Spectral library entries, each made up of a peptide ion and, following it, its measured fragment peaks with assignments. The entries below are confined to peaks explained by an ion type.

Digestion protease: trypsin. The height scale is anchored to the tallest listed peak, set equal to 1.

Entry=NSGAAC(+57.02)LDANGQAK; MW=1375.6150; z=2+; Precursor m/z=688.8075
mz intensity annotation
259.103 0.100 b3
312.129 0.064 b4-H2O
330.137 0.287 b4
360.128 0.040 GAAC(+57.02) internal
373.182 0.048 a5
384.151 0.099 b5-NH3
401.172 0.245 b5
403.230 0.067 y4
517.270 0.192 y5
561.202 0.135 b6
588.271 0.275 y12++
588.301 0.275 y6
631.788 0.148 y13++
657.259 0.149 b7-NH3
679.803 0.103 p-H2O++
680.302 0.153 p-NH3++
686.309 0.059 y7-NH3
703.340 0.196 y7
789.313 0.088 b8
816.417 0.347 y8
976.454 0.170 y9
1031.419 0.042 b11
1047.482 0.417 y10
1376.615 1.000 p
Conf.: 99%

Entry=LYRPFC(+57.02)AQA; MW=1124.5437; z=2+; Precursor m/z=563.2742
mz intensity annotation
232.072 0.057 C(+57.02)A internal
277.156 0.068 b2
360.129 0.395 C(+57.02)AQ internal
405.160 0.091 PFC(+57.02) internal
405.256 0.099 a3
433.251 0.339 b3
449.180 0.068 y4
649.378 0.130 a5
676.268 0.081 y6-NH3
677.366 0.757 b5
693.301 0.190 y6
809.404 0.336 a6
832.370 0.175 y7-NH3
837.403 0.735 b6
880.443 0.544 a7
908.441 1.000 b7
1036.493 0.371 b8
Conf.: 98%

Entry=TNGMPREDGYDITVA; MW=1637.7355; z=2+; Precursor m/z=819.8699
mz intensity annotation
273.115 0.037 b3
290.170 0.067 y3
403.250 0.037 y4
404.154 0.035 b4
609.739 0.022 b11-H2O++
618.297 0.037 y11++
666.279 0.092 b12-H2O++
766.843 0.277 b14-NH3++
786.364 0.038 b7
810.862 0.024 p-H2O++
901.385 0.043 b8
1121.460 0.053 b10
1218.504 0.061 b11-H2O
1236.484 0.469 b11
1331.548 0.106 b12-H2O
1349.567 0.247 b12
1349.594 0.099 y12-NH3
1422.624 0.088 a13
1432.605 1.000 b13-H2O
1450.629 0.022 b13
1531.679 0.406 b14-H2O
1549.685 0.174 b14
1638.732 0.221 p
Conf.: 99%

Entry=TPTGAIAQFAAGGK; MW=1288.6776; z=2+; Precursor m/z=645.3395
mz intensity annotation
332.187 0.040 y4
400.214 0.023 a5
410.199 0.016 b5-H2O
428.207 0.041 b5
537.286 0.018 y12-H2O++
541.289 0.013 b6
546.297 0.030 y12++
550.297 0.037 y6
612.326 0.039 b7
636.334 0.082 p-H2O++
678.358 0.025 y7
749.388 0.170 y8
862.472 0.099 y9
916.489 0.012 y10-NH3
933.500 0.018 y10
1091.578 0.016 y12
1188.626 0.236 y13
1289.675 1.000 p
Conf.: 99%